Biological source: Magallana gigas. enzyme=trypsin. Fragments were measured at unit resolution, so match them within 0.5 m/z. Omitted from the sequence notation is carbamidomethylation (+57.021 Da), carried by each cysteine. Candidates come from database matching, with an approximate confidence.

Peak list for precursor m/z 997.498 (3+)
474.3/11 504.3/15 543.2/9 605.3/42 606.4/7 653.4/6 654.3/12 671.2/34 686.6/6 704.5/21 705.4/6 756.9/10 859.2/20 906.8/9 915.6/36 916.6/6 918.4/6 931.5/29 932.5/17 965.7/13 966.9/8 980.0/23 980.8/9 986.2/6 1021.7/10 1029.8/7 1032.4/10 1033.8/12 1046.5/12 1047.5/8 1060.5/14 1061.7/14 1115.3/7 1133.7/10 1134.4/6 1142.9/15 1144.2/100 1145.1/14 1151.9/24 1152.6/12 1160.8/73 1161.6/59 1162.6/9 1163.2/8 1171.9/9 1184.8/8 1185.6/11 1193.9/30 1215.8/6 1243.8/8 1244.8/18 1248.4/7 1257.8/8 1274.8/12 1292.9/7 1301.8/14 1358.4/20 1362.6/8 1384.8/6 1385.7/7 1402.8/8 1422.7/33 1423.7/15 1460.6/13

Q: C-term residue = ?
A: Lysine, symbol K.

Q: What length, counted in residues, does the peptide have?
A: Residues: 26.

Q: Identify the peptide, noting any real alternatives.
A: VAENEQPTYTDLVQQLTENLVTDLEK
How sure: high, 99%
Alternative assignments: none

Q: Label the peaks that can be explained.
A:
- y(4), 504.3
- y(5), 605.3
- y(6), 704.5
- y(8), 931.5
- y(9), 1060.5
- y(10), 1161.6
- y(11), 1274.8
- y(12), 1402.8
- y(17)^2, 980.0
- y(18)^2, 1061.7
- y(20)^2, 1160.8
- b(5), 543.2
- b(6), 671.2
- b(9), 1032.4
- b(13), 1460.6
- b(15)^2, 859.2
- b(16)^2, 915.6
- b(20)^2, 1144.2
- b(21)^2, 1193.9
- b(23)^2, 1301.8
- b(24)^2, 1358.4
- b(25)^2, 1422.7
- y(12)-18, 1384.8
- y(12)-17, 1385.7
- y(13)-18^2, 756.9
- y(21)-18^2, 1215.8
- b(6)-18, 653.4
- b(6)-17, 654.3
- b(18)-18^2, 1021.7
- b(21)-18^2, 1184.8
- y(5) 13C, 606.4
- y(6) 13C, 705.4
- y(8) 13C, 932.5
- y(10) 13C, 1162.6

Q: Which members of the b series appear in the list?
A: b5, b6, b9, b13, b15, b16, b20, b21, b23, b24 and b25.

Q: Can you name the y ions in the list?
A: y4, y5, y6, y8, y9, y10, y11, y12, y17, y18 and y20.

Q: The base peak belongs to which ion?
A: The peak at m/z 1144.2 is assigned to b(20)^2, which represents the first 20 residues (VAENEQPTYTDLVQQLTENL), charge 2+.

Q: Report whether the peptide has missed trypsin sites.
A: None were missed.